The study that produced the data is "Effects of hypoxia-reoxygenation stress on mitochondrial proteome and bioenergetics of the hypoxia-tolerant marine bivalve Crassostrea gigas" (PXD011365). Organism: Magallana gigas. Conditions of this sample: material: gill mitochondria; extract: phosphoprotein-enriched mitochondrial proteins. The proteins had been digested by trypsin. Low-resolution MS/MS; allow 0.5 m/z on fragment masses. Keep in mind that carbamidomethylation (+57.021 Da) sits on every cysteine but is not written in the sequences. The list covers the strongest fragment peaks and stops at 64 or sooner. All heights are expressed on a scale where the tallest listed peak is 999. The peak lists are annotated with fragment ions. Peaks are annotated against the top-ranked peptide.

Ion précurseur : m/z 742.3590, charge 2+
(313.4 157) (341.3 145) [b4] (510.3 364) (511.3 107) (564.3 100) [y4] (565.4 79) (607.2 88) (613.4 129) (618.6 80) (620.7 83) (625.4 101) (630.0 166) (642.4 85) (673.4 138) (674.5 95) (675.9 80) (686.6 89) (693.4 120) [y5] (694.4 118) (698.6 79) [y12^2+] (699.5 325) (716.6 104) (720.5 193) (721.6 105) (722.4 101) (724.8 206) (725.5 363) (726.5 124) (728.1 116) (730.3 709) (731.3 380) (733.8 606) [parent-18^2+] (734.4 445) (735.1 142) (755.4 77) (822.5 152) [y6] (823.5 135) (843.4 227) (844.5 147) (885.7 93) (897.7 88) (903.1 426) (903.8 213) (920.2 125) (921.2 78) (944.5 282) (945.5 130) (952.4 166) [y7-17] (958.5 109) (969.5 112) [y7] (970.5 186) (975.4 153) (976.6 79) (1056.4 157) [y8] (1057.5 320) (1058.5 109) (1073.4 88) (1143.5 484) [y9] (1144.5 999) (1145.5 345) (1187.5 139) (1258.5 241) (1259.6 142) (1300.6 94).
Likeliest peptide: SPGVSSFEEFLER (0.90)
Modified residues: none | Explained intensity: 17% | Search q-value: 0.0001 | Protein's organism: Magallana gigas | Stretches of unproven order: P2-V4, F10-R13